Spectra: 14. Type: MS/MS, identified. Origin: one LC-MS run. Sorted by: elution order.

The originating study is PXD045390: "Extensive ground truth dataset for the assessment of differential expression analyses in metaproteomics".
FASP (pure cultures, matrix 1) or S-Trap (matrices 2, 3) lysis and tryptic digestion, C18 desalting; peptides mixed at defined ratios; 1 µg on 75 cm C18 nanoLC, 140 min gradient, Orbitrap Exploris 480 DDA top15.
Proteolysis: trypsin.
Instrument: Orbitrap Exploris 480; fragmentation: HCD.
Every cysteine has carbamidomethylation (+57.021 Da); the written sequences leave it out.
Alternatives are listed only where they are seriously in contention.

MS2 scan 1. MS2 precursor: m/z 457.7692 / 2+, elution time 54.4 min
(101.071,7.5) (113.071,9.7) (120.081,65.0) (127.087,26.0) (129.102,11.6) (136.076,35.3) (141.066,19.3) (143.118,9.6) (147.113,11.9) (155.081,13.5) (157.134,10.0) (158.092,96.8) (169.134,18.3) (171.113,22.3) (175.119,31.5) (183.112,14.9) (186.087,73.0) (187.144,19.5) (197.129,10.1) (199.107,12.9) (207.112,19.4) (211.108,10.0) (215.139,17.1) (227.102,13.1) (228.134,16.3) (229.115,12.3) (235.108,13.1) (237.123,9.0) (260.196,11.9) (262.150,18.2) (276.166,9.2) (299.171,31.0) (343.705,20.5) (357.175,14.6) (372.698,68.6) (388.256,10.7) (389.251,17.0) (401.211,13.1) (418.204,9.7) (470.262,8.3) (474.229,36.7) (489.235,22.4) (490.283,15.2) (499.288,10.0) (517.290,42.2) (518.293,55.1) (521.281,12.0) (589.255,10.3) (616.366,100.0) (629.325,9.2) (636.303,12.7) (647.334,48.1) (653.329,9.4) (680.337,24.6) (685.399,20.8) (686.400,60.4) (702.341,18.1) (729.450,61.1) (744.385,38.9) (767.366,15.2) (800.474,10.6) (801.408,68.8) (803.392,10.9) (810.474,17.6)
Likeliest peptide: NAIVEQLK
Est. probability: 0.99
Alternative assignments: none
Marked peaks: y1 +K = 147.113, y2 +L = 260.196, y3 +Q = 388.256, y5 +VE = 616.366, y6 +I = 729.450, b2 +NA = 186.087, b3 +I = 299.171, y1-H2O = 129.102, y4-H2O = 499.288, a2 = 158.092, VEQ internal = 357.175, IVEQ internal = 470.262, imm. Q = 101.071
Looks chimeric with: LGPEEITR, 2+, precursor 457.75. Ions: b2 = 171.113, y1 = 175.119, y2 = 276.166, y3 = 389.251, y4 = 518.293, y5 = 647.334, y6 = 744.385, y7 = 801.408

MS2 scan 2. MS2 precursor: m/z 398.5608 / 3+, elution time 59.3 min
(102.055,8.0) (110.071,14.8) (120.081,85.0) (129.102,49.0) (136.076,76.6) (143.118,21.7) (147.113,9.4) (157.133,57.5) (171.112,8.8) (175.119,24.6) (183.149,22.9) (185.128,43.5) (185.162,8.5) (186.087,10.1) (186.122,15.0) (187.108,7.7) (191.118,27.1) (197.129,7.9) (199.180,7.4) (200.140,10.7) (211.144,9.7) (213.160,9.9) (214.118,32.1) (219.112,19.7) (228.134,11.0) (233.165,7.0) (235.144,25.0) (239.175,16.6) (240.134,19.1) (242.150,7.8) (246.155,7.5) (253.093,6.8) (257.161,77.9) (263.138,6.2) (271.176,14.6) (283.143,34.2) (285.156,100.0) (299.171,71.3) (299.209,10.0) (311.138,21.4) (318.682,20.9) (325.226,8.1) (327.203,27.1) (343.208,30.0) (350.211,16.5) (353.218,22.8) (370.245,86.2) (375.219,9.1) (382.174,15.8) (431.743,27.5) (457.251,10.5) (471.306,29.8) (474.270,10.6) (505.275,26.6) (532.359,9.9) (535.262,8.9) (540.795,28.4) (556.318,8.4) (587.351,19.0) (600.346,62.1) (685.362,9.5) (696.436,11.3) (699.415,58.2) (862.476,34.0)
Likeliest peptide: LAFYVEKPAR
Est. probability: 0.99
Alternative assignments: none
Marked peaks: y1 +R = 175.119, y2 +A = 246.155, y3 +P = 343.208, y4 +K = 471.306, y5 +E = 600.346, y6 +V = 699.415, y6^2+ = 350.211, y7 +Y = 862.476, y7^2+ = 431.743, y8^2+ +F = 505.275, y9^2+ +A = 540.795, b2 +LA = 185.128, a2 = 157.133, AFY internal = 382.174, imm. E = 102.055, imm. F = 120.081, imm. Y = 136.076

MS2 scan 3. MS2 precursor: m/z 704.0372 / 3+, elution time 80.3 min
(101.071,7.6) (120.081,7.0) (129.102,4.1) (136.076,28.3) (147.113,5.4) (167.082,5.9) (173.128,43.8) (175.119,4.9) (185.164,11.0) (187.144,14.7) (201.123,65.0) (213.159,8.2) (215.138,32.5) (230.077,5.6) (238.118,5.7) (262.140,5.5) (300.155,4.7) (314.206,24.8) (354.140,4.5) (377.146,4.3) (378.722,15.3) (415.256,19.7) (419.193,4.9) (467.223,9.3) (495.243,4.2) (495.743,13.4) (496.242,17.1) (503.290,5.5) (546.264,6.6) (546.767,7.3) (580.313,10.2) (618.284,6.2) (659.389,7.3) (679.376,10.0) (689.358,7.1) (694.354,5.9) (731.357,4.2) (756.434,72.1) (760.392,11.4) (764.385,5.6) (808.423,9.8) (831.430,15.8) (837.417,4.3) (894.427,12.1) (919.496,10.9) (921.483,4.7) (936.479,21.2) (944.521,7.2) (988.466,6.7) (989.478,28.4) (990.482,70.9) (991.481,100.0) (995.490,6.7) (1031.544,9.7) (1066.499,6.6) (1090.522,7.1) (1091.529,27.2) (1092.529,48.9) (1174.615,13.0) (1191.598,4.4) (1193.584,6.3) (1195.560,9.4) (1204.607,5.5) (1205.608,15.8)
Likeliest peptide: TDHIIVEQPSAYPGVQSIR
Est. probability: 0.99
Alternative assignments: none
Marked peaks: y1 +R = 175.119, y4 +QSI = 503.290, y6 +GV = 659.389, y7 +P = 756.434, y7^2+ = 378.722, y8 +Y = 919.496, y11 +PSA = 1174.615, b3 +TDH = 354.140, b4 +I = 467.223, b5 +I = 580.313, b6 +V = 679.376, b7 +E = 808.423, b8 +Q = 936.479, b11 +PSA = 1191.598, PSAY internal = 419.193, imm. Q = 101.071, imm. Y = 136.076

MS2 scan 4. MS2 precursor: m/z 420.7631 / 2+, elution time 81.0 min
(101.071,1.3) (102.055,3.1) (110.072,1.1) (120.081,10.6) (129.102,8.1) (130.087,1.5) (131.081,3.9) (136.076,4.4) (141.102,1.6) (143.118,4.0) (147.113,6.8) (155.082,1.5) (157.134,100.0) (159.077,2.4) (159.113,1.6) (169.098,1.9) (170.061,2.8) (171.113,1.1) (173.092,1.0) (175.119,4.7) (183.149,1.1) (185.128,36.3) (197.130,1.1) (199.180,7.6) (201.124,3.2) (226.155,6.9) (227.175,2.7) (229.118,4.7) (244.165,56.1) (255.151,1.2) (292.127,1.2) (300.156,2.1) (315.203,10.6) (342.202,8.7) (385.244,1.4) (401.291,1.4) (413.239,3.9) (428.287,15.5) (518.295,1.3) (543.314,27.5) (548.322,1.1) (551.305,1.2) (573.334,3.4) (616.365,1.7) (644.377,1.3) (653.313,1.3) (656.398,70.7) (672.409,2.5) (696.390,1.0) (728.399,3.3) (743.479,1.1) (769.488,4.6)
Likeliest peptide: ALLDLAPK
Est. probability: 0.99
Alternative assignments: none
Marked peaks: y1 +K = 147.113, y2 +P = 244.165, y3 +A = 315.203, y4 +L = 428.287, y5 +D = 543.314, y6 +L = 656.398, y7 +L = 769.488, y7^2+ = 385.244, b2 +AL = 185.128, b4 +LD = 413.239, y1-H2O = 129.102, y1-NH3 = 130.087, y2-H2O = 226.155, a2 = 157.134, AP-CO internal = 141.102, AP internal = 169.098, LL-CO internal = 199.180, LD-CO internal = 201.124, LL internal = 227.175, LD internal = 229.118, DLA internal = 300.156, LLD internal = 342.202

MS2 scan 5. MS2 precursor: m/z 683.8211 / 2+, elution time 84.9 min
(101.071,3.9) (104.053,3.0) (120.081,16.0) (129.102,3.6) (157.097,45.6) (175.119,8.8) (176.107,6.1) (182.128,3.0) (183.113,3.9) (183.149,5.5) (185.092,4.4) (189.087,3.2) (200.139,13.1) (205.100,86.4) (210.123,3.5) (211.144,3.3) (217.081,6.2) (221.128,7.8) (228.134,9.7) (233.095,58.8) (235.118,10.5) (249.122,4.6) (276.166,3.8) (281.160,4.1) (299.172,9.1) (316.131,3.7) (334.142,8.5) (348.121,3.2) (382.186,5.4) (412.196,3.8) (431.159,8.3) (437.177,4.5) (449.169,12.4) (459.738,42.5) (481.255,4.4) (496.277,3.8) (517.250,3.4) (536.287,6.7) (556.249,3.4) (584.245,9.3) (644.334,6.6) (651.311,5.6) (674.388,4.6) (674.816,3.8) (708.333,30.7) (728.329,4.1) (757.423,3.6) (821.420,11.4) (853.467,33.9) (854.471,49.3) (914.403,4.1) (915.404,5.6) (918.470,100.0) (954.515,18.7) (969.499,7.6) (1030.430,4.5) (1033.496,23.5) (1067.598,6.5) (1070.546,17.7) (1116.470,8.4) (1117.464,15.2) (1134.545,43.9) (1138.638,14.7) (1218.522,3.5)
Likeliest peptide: TMTDPLGDM[+15.9949]LTR
Est. probability: 0.99
Alternative assignments: none
Marked peaks: y1 +R = 175.119, y2 +T = 276.166, y4 +M[+15.9949]L = 536.287, y5 +D = 651.311, y6 +G = 708.333, y7 +L = 821.420, y8 +P = 918.470, y8^2+ = 459.738, y9 +D = 1033.496, y9^2+ = 517.250, y10 +T = 1134.545, b2 +TM = 233.095, b3 +T = 334.142, b4 +D = 449.169, y6-CH4SO = 644.334, y7-CH4SO = 757.423, y8-CH4SO = 854.471, y9-CH4SO = 969.499, y10-CH4SO = 1070.546, b3-H2O = 316.131, b4-H2O = 431.159, a2 = 205.100, p-H2O^2+ = 674.816, PL-CO internal = 183.149, TD-CO internal = 189.087, PL internal = 211.144, TD internal = 217.081, MTD internal = 348.121, imm. M = 104.053
Looks chimeric with: QVAITPAPQWVR, 2+, precursor 683.38. Ions: b2 = 228.134, b3 = 299.172, y7 = 853.467, y8 = 954.515, y9 = 1067.598, y10 = 1138.638

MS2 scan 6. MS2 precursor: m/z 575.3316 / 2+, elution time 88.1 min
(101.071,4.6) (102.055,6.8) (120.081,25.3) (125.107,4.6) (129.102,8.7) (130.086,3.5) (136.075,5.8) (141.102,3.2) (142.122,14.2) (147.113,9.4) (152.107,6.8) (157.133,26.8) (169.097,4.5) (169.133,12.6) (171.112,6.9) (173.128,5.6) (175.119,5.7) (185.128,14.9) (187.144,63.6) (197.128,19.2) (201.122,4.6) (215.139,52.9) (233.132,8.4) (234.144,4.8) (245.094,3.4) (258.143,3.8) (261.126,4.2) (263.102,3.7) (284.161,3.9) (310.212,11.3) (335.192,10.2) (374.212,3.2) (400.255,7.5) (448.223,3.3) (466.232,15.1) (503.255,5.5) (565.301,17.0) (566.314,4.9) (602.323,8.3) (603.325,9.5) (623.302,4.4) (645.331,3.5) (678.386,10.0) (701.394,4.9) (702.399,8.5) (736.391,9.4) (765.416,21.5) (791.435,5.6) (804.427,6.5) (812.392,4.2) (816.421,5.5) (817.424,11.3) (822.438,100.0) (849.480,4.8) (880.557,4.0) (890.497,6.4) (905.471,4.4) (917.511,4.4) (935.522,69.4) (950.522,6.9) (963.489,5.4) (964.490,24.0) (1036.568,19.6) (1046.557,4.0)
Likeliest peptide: LTIGSIVMTSK
Est. probability: 0.99
Alternative assignments: none
Marked peaks: y1 +K = 147.113, y2 +S = 234.144, y3 +T = 335.192, y4 +M = 466.232, y5 +V = 565.301, y6 +I = 678.386, y7 +S = 765.416, y8 +G = 822.438, y9 +I = 935.522, y10 +T = 1036.568, b2 +LT = 215.139, y1-H2O = 129.102, y1-NH3 = 130.086, y4-H2O = 448.223, y8-H2O = 804.427, y9-H2O = 917.511, b2-H2O = 197.128, b3-H2O = 310.212, a2 = 187.144, IG internal = 171.112, SI-CO internal = 173.128, SI internal = 201.122, IGS internal = 258.143

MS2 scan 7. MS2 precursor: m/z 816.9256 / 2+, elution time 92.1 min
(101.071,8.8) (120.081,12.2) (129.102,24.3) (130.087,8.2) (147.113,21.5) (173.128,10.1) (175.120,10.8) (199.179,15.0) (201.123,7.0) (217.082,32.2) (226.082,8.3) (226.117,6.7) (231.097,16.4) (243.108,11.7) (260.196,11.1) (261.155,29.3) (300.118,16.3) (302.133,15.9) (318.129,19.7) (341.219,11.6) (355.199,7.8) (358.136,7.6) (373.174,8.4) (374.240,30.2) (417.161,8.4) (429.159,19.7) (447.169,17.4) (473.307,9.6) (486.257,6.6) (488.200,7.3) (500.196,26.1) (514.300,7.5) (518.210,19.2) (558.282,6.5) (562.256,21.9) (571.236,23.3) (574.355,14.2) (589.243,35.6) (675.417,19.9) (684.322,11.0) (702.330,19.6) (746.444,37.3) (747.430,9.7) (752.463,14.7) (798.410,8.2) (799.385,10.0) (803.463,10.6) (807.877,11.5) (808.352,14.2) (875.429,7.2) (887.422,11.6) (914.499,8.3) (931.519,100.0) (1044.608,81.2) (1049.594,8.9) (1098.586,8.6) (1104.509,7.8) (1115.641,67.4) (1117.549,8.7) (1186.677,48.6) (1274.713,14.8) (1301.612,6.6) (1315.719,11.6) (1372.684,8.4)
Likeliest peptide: TDTEAALNAATTVLNK
Est. probability: 0.99
Alternative assignments: none
Marked peaks: y1 +K = 147.113, y2 +N = 261.155, y3 +L = 374.240, y4 +V = 473.307, y5 +T = 574.355, y7 +AT = 746.444, y9 +NA = 931.519, y10 +L = 1044.608, y11 +A = 1115.641, y12 +A = 1186.677, y13 +E = 1315.719, b2 +TD = 217.082, b3 +T = 318.129, b4 +E = 447.169, b5 +A = 518.210, b6 +A = 589.243, b7 +L = 702.330, b14 = 1372.684, y1-H2O = 129.102, y1-NH3 = 130.087, y9-NH3 = 914.499, b3-H2O = 300.118, b4-H2O = 429.159, b5-H2O = 500.196, b6-H2O = 571.236, b7-H2O = 684.322, TV-CO internal = 173.128, TV internal = 201.123, TE internal = 231.097, TEA internal = 302.133, TEAA internal = 373.174, DTEA internal = 417.161

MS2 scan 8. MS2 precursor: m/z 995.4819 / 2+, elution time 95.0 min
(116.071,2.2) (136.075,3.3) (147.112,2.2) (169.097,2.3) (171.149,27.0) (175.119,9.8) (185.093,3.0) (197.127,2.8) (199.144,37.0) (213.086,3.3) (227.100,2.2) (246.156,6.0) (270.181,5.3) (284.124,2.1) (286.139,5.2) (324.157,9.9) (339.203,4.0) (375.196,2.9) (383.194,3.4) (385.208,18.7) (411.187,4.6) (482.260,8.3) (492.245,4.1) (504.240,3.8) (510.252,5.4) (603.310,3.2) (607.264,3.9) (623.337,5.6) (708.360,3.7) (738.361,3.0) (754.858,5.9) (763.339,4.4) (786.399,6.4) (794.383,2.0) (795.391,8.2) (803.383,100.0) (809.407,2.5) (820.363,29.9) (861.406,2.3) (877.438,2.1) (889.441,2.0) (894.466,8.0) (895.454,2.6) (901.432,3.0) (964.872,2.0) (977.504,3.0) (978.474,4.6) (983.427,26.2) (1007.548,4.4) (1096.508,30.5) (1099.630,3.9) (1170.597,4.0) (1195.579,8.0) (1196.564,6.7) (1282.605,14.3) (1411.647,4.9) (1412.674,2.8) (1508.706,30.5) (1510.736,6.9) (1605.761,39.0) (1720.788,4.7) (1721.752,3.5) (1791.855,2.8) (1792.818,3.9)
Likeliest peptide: VVADPPESVLYGCVEEAR
Est. probability: 0.99
Alternative assignments: none
Marked peaks: y1 +R = 175.119, y2 +A = 246.156, y3 +E = 375.196, y4 +E = 504.240, y5 +V = 603.310, y6 +C = 763.339, y7 +G = 820.363, y8 +Y = 983.427, y9 +L = 1096.508, y10 +V = 1195.579, y11 +S = 1282.605, y12 +E = 1411.647, y13 +P = 1508.706, y13^2+ = 754.858, y14 +P = 1605.761, y14^2+ = 803.383, y15 +D = 1720.788, b2 +VV = 199.144, b3 +A = 270.181, b4 +D = 385.208, b5 +P = 482.260, b7 +PE = 708.360, b8 +S = 795.391, b9 +V = 894.466, b10 +L = 1007.548, b11 +Y = 1170.597, y14-H2O^2+ = 794.383, a2 = 171.149, DP-CO internal = 185.093, DP internal = 213.086, ADP internal = 284.124, VAD internal = 286.139, PPE internal = 324.157, VADP internal = 383.194, PPES internal = 411.187, PPESVL internal = 623.337, imm. Y = 136.075

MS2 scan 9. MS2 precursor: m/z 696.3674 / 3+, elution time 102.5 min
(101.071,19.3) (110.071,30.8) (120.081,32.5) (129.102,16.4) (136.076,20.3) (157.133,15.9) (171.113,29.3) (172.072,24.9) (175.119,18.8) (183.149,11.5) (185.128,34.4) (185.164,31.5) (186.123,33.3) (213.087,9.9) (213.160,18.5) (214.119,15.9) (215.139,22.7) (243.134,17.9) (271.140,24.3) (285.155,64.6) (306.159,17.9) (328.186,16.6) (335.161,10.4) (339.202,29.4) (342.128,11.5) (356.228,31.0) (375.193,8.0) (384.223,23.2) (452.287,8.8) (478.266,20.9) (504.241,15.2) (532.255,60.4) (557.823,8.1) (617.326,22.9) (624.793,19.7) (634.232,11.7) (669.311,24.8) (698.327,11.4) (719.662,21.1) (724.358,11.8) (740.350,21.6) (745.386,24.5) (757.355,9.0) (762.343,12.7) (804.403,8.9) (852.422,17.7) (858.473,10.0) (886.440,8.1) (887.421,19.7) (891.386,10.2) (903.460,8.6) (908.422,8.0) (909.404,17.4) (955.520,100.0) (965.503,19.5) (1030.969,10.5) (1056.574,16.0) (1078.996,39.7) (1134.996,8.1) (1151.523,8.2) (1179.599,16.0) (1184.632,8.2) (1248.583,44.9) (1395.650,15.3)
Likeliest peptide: IAIGEGSFQQTPLQIEAER
Est. probability: 0.99
Alternative assignments: none
Marked peaks: y1 +R = 175.119, y3 +AE = 375.193, y4 +E = 504.241, y5 +I = 617.326, y6 +Q = 745.386, y7 +L = 858.473, y8 +P = 955.520, y8^2+ = 478.266, y9 +T = 1056.574, y10 +Q = 1184.632, b2 +IA = 185.128, b9 = 903.460, b9-NH3 = 886.440, a2 = 157.133, PLQ internal = 339.202, PLQI internal = 452.287, imm. Q = 101.071, imm. F = 120.081
Looks chimeric with: IGNVIEPDEYEKFPTYFAHPEMR, 4+, precursor 696.33. Ions: b2 = 171.113, b3 = 285.155, y2 = 306.159, b4 = 384.223, y4 = 532.255, y5 = 669.311, y6 = 740.350, y7 = 887.421, y10 = 1248.583, y11 = 1395.650

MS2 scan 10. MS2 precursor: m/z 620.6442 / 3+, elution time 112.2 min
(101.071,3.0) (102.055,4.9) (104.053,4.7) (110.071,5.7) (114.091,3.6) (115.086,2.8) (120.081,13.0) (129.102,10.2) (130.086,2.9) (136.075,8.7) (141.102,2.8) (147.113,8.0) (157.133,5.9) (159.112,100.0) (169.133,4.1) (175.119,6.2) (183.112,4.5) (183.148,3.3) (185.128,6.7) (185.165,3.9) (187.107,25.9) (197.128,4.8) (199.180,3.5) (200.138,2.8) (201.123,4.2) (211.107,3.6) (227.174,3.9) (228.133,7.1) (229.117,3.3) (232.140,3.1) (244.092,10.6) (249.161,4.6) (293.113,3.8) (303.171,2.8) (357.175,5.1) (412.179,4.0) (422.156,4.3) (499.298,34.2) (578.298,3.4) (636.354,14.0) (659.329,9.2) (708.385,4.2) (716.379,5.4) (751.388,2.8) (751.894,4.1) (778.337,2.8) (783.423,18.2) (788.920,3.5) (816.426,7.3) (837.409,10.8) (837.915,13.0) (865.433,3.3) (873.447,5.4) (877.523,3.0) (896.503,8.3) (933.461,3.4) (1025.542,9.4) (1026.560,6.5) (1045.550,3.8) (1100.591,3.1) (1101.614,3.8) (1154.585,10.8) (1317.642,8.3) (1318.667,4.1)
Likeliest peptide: SVGDALYEEIFHPVAGR
Est. probability: 0.99
Alternative assignments: none
Marked peaks: y1 +R = 175.119, y2 +G = 232.140, y3 +A = 303.171, y5 +PV = 499.298, y6 +H = 636.354, y7 +F = 783.423, y8 +I = 896.503, y9 +E = 1025.542, y10 +E = 1154.585, y11 +Y = 1317.642, y11^2+ = 659.329, y13^2+ +AL = 751.388, y15^2+ +GD = 837.409, b2 +SV = 187.107, b5-H2O = 412.179, a2 = 159.112, AL-CO internal = 157.133, PV-CO internal = 169.133, AL internal = 185.128, PV internal = 197.128, VAG internal = 228.133, GDA internal = 244.092, YE internal = 293.113, GDAL internal = 357.175, YEE internal = 422.156, imm. E = 102.055, imm. H = 110.071, imm. F = 120.081, imm. Y = 136.075, y13^2+ iso1 = 751.894, y15^2+ iso1 = 837.915

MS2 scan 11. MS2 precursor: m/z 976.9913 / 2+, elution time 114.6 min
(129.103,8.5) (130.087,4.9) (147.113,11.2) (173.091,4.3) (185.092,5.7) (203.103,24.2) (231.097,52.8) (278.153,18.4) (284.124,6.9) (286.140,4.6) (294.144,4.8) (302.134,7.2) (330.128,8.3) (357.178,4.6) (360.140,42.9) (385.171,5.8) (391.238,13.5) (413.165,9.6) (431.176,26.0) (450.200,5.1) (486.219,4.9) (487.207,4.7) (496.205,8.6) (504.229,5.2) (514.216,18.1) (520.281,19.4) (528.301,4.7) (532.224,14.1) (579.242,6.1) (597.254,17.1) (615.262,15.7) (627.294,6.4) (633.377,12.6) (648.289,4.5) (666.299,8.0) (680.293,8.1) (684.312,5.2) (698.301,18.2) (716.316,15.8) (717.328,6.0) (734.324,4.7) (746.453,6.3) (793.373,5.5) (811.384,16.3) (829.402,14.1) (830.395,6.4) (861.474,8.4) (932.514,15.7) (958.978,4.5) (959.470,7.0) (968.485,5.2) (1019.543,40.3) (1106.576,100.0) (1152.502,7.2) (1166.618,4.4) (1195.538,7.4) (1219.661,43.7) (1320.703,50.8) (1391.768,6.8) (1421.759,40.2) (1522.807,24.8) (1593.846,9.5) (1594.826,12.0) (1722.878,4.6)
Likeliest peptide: TEEATTTLSSADIIEIMK
Est. probability: 0.99
Alternative assignments: none
Marked peaks: y1 +K = 147.113, y2 +M = 278.153, y3 +I = 391.238, y4 +E = 520.281, y6 +II = 746.453, y7 +D = 861.474, y8 +A = 932.514, y9 +S = 1019.543, y10 +S = 1106.576, y11 +L = 1219.661, y12 +T = 1320.703, y13 +T = 1421.759, y14 +T = 1522.807, y15 +A = 1593.846, y16 +E = 1722.878, b2 +TE = 231.097, b3 +E = 360.140, b4 +A = 431.176, b5 +T = 532.224, b7 +TT = 734.324, y1-H2O = 129.103, y1-NH3 = 130.087, b4-H2O = 413.165, b5-H2O = 514.216, b6-H2O = 615.262, b7-H2O = 716.316, b8-H2O = 829.402, a2 = 203.103, a5 = 504.229, p-NH3^2+ = 968.485, AT internal = 173.091, EAT-H2O internal = 284.124, EAT internal = 302.134, EEA internal = 330.128

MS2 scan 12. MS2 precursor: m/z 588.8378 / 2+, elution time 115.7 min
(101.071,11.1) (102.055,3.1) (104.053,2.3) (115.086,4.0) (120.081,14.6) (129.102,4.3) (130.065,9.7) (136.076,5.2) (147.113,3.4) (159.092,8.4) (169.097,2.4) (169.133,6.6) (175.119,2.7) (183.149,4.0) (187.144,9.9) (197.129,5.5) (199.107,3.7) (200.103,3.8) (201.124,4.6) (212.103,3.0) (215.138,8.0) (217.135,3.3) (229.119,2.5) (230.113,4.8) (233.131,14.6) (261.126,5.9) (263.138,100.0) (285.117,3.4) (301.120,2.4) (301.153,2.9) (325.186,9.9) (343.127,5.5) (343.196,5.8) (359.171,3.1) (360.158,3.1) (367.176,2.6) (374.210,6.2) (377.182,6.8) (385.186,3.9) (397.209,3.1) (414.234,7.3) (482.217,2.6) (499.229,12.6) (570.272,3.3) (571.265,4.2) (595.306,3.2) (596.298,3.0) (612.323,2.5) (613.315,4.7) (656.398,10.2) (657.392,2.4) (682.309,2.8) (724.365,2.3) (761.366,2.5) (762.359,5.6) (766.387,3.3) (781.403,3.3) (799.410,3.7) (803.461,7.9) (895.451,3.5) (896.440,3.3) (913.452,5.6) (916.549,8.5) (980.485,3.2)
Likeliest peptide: M[+15.9949]ILFPAIDLK
Est. probability: 0.90
Alternative assignments: none
Marked peaks: y1 +K = 147.113, y6 = 656.398, y7 +F = 803.461, y8 +L = 916.549, b2 +M[+15.9949]I = 261.126, b3 +L = 374.210, y1-H2O = 129.102, b2-CH4SO = 197.129, a2 = 233.131, imm. M = 104.053, imm. F = 120.081
Looks chimeric with: ITQAPTWNPF, 2+, precursor 587.80. Ions: b2 = 215.138, y2 = 263.138, b3 = 343.196, y3 = 377.182, b4 = 414.234, y6 = 761.366

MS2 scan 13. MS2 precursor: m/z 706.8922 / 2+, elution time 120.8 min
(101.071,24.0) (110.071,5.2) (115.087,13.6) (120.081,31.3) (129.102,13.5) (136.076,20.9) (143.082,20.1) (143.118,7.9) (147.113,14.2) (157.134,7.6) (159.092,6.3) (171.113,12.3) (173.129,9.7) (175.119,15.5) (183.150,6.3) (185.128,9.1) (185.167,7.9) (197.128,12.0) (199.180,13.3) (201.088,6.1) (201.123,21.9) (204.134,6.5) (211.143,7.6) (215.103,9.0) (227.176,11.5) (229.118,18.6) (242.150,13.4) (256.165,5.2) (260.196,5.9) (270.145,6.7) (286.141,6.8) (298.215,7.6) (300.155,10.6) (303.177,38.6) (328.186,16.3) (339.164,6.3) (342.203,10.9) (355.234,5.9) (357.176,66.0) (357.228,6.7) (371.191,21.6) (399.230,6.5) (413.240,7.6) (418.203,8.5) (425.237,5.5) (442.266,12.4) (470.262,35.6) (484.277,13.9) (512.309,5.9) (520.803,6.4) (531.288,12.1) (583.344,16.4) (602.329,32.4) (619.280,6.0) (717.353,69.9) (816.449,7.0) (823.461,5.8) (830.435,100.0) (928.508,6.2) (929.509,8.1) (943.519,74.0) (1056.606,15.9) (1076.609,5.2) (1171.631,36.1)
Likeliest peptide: AAVDLLLDAIDQR
Est. probability: 0.99
Alternative assignments: none
Marked peaks: y1 +R = 175.119, y2 +Q = 303.177, y3 +D = 418.203, y4 +I = 531.288, y5 +A = 602.329, y6 +D = 717.353, y7 +L = 830.435, y8 +L = 943.519, y9 +L = 1056.606, y10 +D = 1171.631, b2 +AA = 143.082, b3 +V = 242.150, b4 +D = 357.176, b5 +L = 470.262, b6 +L = 583.344, b4-H2O = 339.164, a2 = 115.087, a5 = 442.266, AV-CO internal = 143.118, AI-CO internal = 157.134, AV internal = 171.113, AI internal = 185.128, LL-CO internal = 199.180, DL-CO internal = 201.123, VD internal = 215.103, LL internal = 227.176, DL internal = 229.118, AVD internal = 286.141, LDA internal = 300.155, VDL internal = 328.186, DLL internal = 342.203, LLDA internal = 413.240, imm. Q = 101.071

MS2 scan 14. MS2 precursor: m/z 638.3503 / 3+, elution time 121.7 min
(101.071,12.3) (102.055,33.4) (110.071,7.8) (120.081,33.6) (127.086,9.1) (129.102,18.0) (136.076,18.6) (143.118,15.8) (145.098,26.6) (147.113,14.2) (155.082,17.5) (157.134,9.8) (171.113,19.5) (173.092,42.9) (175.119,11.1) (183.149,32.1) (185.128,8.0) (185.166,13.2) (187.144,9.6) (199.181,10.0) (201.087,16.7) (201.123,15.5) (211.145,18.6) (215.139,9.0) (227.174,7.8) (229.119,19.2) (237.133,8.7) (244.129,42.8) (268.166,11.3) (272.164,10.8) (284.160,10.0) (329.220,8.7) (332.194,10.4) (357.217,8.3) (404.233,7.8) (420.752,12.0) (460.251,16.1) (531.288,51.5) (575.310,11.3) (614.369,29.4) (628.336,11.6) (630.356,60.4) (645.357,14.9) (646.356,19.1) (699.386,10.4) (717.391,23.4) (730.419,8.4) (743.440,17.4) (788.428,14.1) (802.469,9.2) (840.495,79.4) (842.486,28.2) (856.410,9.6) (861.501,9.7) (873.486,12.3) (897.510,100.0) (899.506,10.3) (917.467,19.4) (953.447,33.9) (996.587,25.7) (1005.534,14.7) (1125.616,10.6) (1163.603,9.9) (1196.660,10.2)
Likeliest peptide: TAALFAAAAEVGPIVAEVGR
Est. probability: 0.90
Alternative assignments: none
Marked peaks: y1 +R = 175.119, y4 +EVG = 460.251, y5 +A = 531.288, y6 +V = 630.356, y7 +I = 743.440, y8 +P = 840.495, y8^2+ = 420.752, y9 +G = 897.510, y10 +V = 996.587, y11 +E = 1125.616, y12 +A = 1196.660, b2 +TA = 173.092, b3 +A = 244.129, b4 +L = 357.217, b6 +FA = 575.310, b7 +A = 646.356, b8 +A = 717.391, b9 +A = 788.428, b10 +E = 917.467, b2-H2O = 155.082, b7-H2O = 628.336, b8-H2O = 699.386, a2 = 145.098, a4 = 329.220, VA-CO internal = 143.118, AL-CO internal = 157.134, VA internal = 171.113, PI-CO internal = 183.149, AL internal = 185.128, AE internal = 201.087, EV-CO internal = 201.123, PI internal = 211.145, EV internal = 229.119, GPI internal = 268.166, ALF internal = 332.194, imm. E = 102.055, imm. F = 120.081